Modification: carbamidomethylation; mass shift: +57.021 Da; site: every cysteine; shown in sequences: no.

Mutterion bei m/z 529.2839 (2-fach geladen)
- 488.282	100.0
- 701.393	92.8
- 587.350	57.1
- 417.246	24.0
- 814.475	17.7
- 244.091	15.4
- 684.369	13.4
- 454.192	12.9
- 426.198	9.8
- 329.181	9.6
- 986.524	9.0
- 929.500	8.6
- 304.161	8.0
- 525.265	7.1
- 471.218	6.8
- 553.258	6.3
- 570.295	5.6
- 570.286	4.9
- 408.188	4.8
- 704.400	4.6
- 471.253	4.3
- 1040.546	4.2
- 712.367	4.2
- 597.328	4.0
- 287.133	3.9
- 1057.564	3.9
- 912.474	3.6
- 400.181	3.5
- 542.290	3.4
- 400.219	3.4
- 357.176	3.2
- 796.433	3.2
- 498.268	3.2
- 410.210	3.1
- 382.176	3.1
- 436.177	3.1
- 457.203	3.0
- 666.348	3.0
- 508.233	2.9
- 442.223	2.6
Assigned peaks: y4 at 488.282 | y6 at 701.393 | y5 at 587.350 | y3 at 417.246 | y7 at 814.475 | b3 at 244.091 | y6-NH3 at 684.369 | b5-NH3 at 454.192 | a4 at 329.181 | y9 at 986.524 | y8 at 929.500 | y2 at 304.161 | b5 at 471.218 | b6-NH3 at 553.258 | b6 at 570.286 | y4-NH3 at 471.253 | y2-NH3 at 287.133 | p at 1057.564 | y8-NH3 at 912.474 | internal GDLN at 400.181 | a6 at 542.290 | y3-NH3 at 400.219 | b4 at 357.176
Possible identities:
#1 AGDLNVALER | confident, 99%
PTMs: none
Formula: C44H76N14O16
Mass error: -3.0 ppm
Explained intensity: 85%
Backbone bonds with an ion: 8 of 9
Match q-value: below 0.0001
Source protein: Intermediate filament-like cell shape determinant creS (creS, A0A0H3CD98)
Taxon: Caulobacter vibrioides
Measured neutral mass: 1056.553 Da

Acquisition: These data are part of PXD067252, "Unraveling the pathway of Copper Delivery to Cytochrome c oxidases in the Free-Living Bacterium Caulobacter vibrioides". Sample source (organism): Caulobacter vibrioides NA1000. Digestion protease: trypsin. What were the spectra measured on? timsTOF Pro.